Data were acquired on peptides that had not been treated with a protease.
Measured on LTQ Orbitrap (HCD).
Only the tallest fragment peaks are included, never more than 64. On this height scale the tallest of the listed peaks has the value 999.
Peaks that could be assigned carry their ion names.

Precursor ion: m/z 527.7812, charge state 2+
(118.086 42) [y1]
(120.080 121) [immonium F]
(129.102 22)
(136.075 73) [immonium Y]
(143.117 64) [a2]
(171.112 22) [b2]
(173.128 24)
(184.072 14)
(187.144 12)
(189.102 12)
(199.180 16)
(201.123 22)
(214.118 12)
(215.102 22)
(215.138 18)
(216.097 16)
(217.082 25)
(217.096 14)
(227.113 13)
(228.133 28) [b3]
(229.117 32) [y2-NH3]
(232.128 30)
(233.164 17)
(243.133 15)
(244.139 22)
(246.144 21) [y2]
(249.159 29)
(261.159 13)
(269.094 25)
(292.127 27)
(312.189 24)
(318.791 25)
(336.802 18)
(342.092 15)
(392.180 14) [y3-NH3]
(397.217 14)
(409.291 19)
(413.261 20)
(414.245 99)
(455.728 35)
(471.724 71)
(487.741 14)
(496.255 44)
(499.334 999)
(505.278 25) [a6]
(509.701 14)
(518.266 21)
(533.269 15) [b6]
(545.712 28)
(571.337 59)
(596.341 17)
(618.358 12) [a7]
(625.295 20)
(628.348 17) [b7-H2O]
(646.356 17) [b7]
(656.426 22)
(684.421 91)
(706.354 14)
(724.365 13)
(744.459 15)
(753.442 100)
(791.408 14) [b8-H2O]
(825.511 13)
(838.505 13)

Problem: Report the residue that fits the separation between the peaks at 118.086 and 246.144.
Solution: Between the peaks lies a gap of 128.058, matching glutamine (Q), for which the residue mass is 128.059.

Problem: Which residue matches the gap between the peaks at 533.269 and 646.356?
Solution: The match is leucine or isoleucine (L/I): gap 113.087, residue mass 113.084.

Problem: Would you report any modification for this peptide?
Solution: No reportable modification.

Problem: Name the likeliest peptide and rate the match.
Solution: GLGSAFLYQV
Certainty: firm, 99%
Other contenders: -